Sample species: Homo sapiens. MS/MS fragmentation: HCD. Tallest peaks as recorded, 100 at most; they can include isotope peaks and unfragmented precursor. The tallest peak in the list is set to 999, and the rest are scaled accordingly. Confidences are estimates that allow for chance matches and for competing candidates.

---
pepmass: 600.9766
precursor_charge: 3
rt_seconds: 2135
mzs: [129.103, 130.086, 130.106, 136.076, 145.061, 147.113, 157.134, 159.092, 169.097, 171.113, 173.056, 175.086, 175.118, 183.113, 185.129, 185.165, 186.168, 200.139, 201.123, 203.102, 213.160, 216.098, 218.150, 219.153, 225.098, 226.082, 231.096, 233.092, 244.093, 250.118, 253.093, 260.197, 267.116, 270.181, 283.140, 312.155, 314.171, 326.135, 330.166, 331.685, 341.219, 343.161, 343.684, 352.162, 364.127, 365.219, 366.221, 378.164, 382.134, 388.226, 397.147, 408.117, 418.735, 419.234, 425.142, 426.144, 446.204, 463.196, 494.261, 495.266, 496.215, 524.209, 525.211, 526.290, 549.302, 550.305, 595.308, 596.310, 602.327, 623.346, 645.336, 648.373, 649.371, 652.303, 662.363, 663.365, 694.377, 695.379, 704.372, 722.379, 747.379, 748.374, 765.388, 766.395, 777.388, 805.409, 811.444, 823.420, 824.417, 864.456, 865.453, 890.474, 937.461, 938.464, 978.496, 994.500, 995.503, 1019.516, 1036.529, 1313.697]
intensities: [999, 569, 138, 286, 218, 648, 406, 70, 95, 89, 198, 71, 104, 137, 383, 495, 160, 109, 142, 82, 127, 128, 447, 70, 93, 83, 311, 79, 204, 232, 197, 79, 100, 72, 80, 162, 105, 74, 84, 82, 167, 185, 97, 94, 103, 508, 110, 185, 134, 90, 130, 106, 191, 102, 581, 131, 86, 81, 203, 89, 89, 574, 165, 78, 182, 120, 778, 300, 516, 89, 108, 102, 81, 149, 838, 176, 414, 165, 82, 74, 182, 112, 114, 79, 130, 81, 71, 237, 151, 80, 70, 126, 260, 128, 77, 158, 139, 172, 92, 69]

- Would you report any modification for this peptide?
  Yes, it bears carbamylation on the N-terminus.

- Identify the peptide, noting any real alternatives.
  [+43.0058]-EDHVKLVNEVTEFAK
How sure: almost certain
Other contenders: none close

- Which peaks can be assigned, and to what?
  129.103 y1-18 | 595.308 y5 | 147.113 y1 | 425.142 b3 | 524.209 b4 | 130.086 y1-17 | 365.219 y3 | 185.165 int LV-28 | 218.150 y2 | 694.377 y6 | 231.096 int TE | 596.310 y5 13C | 937.461 y8 | 823.420 y7 | 145.061 a1 | 244.093 int NE | 494.261 y4 | 173.056 b1 | 253.093 int DH | 343.161 int VNE | 378.164 int TEF | 747.379 b6-18 | 525.211 b4 13C | 695.379 y6 13C | 312.155 int EVT-18 | 186.168 int LV-28 13C | 824.417 y7 13C | 652.303 b5 | 201.123 y2-17 | 130.106 y1-18 13C | 183.113 y3^2 | 426.144 b3 13C | 397.147 a3 | 216.098 int NE-28 | 938.464 y8 13C | 213.160 int LV | 765.388 b6 | 366.221 y3 13C | 200.139 y2-18 | 352.162 int DHV | 225.098 int DH-28 | 1036.529 y9 | 495.266 y4 13C | 496.215 a4 | 330.166 int EVT | 226.082 int NE-18 | 203.102 int TE-28 | 805.409 y7-18 | 864.456 b7 | 766.395 b6 13C | 978.496 b8 | 219.153 y2 13C | 865.453 b7 13C